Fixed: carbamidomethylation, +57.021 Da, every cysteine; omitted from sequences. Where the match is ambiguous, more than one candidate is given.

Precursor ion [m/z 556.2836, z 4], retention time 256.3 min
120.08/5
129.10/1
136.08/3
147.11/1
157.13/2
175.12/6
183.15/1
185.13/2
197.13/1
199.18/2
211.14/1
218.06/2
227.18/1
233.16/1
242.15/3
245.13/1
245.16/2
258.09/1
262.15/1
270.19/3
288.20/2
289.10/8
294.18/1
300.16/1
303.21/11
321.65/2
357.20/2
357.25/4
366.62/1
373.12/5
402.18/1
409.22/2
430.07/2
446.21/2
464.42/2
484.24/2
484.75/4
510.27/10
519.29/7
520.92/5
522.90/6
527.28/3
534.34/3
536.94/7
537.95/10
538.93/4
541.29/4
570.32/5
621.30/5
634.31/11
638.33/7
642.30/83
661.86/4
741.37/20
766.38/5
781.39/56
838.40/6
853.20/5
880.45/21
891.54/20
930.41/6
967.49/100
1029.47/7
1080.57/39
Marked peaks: 120.08 is imm F, 157.13 is AL-CO internal, 175.12 is y1, 185.13 is AL internal, 199.18 is LL-CO internal, 218.06 is CG internal, 227.18 is LL internal, 242.15 is GAL internal, 258.09 is PC internal, 270.19 is b2, 289.10 is CGA internal, 303.21 is y2, 321.65 is b5^2, 373.12 is PCD internal, 484.24 is y8^2, 519.29 is y4, 527.28 is b4, 634.31 is y5, 642.30 is b5, 741.37 is b6, 781.39 is y6, 880.45 is y7, 967.49 is y8, 1029.47 is b9, 1080.57 is y9
Possible peptides:
#1 LRPCDVCGALLSVFDTDKR - almost certain, 99%
Chemical formula: C94H156N28O30S2; Precursor mass error: +3.1 ppm; Bonds covered: 13 of 18; Protein match: Putative U1 snRNP-associated protein Usp106 (BN1205_071760, B9PLM3)

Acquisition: The study covers Homo sapiens and Toxoplasma gondii RH. Sample details: strain: RH AP2XII-1 mAID / AP2XI-2 mAID; material: infected human foreskin fibroblast cells; genotype: AP2XII-1 and AP2XI-2 conditional double knockdown (auxin-inducible degron); treatment: indole-3-acetic acid (AP2 depletion); time: 48 h; medium: DMEM with 10% fetal bovine serum. Enzyme: trypsin. The data come from Q Exactive HF.